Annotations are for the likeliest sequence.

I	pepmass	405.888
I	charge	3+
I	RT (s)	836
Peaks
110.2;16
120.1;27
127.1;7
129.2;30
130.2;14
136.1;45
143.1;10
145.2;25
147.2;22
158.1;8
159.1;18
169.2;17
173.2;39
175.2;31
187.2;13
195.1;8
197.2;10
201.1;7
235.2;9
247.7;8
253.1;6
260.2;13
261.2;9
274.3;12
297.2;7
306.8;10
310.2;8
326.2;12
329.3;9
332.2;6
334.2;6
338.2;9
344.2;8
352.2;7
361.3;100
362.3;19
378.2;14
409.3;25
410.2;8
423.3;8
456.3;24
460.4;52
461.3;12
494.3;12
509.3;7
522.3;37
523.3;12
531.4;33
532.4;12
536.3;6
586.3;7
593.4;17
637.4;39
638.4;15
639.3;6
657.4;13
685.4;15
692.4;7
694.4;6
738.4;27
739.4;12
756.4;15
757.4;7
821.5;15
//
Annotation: 175.2: y1+; 274.3: y2+; 361.3: y3+; 460.4: y4+; 531.4: y5+; 694.4: y6+; 352.2: b3+; 409.3: b4+; 522.3: b5+; 685.4: b6+; 756.4: b7+; 158.1: y1-NH3+; 344.2: y3-NH3+; 197.2: b2-H2O+; 738.4: b7-H2O+; 187.2: a2+; 110.2: immonium H; 136.1: immonium Y; 362.3: y3+ isotope; 410.2: b4+ isotope; 461.3: y4+ isotope; 523.3: b5+ isotope; 532.4: y5+ isotope; 739.4: b7-H2O+ isotope; 757.4: b7+ isotope
Likeliest peptide: VDHGIYAVSVR - 0.99
Mods: none
Chemical formula: C54H86N16O16
Monoisotopic mass: 1214.6408 Da
Bond coverage: 8 of 10
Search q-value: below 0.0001
Observed mass: 1214.642 Da
Order not fixed by the main ion series: V1-H3

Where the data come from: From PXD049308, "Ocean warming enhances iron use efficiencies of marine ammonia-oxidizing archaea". The sample was sourced from Nitrosopumilus maritimus SCM1. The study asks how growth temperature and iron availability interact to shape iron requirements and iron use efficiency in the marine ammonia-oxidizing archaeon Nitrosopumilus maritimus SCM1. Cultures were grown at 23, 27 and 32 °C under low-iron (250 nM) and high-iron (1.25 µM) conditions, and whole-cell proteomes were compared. Sample details: strain: SCM1; material: whole cells; medium: trace metal clean medium with 1 mM ammonia. The digesting enzyme was trypsin. Spectrometer: Orbitrap Fusion. The fragment scans are low resolution (about ±0.5 m/z).